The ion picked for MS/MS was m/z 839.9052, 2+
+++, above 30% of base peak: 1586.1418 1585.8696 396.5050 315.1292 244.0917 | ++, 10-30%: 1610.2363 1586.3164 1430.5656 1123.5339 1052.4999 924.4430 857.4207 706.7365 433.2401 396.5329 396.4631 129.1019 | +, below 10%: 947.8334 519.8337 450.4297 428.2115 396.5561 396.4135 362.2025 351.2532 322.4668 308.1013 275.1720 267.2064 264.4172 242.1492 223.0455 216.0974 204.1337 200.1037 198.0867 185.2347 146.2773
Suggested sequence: [+57.0215]-ADALQAGASQFEASAGK
Confidence: likely
Labelled peaks:
204.1337 y2
275.1720 y3
362.2025 y4
433.2401 y5
924.4430 y9
1052.4999 y11
1123.5339 y12
244.0917 b2
315.1292 b3
428.2115 b4
129.1019 y1-H2O
216.0974 a2
200.1037 int. AGA

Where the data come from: The sample comes from Schistosoma mansoni. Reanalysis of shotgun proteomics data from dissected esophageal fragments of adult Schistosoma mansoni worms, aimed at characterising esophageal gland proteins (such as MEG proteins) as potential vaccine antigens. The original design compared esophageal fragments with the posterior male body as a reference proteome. Recorded for this sample: material: esophageal fragment of adult worm; time: adult, 45 days after mouse infection. The protease used was trypsin. Acquisition was done on Q Exactive HF.